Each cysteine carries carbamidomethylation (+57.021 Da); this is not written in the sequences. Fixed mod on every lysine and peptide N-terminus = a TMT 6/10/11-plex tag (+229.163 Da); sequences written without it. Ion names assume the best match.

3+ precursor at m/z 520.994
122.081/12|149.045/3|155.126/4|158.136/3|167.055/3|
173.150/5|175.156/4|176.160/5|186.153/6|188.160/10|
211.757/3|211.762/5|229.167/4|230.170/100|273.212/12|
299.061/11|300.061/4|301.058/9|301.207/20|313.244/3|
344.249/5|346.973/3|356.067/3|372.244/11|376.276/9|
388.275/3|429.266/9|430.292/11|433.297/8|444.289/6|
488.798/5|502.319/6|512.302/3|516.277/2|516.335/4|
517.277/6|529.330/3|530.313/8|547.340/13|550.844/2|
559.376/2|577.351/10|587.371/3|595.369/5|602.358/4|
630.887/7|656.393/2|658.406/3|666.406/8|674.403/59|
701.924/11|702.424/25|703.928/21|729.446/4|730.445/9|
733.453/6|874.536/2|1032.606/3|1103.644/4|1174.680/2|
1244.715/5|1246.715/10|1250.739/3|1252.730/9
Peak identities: 376.276 (y1 +K) | 433.297 (y2 +G) | 577.351 (y4 +GS) | 674.403 (y5 +P) | 516.335 (y6++ +K) | 595.369 (y8++ +GT) | 630.887 (y9++ +A) | 301.207 (b1 +A) | 372.244 (b2 +A) | 429.266 (b3 +G) | 530.313 (b4 +T) | 444.289 (b5++ +K) | 502.319 (y3-H2O) | 656.393 (y5-H2O) | 512.302 (b4-H2O) | 273.212 (a1) | 344.249 (a2) | 587.371 (int(AGTK)) | 230.170 (tag ion)
ID: AAGTKPGSGK
Match probability: 99%
Also possible: none
PTMs: only the fixed ones | Formula: C60[13C]12H124N15[15N]3O19 | Source protein: Nucleolar and coiled-body phosphoprotein 1 (Nolc1, E9Q5C9) | Residues: 578-587 | Precursor neutral mass: 1559.960 Da | Residues whose order the peaks leave open: G7-S8

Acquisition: The biological source of the sample is Mus musculus. Sample conditions: material: liver. The digest was prepared with trypsin. Spectrometer: Q Exactive HF.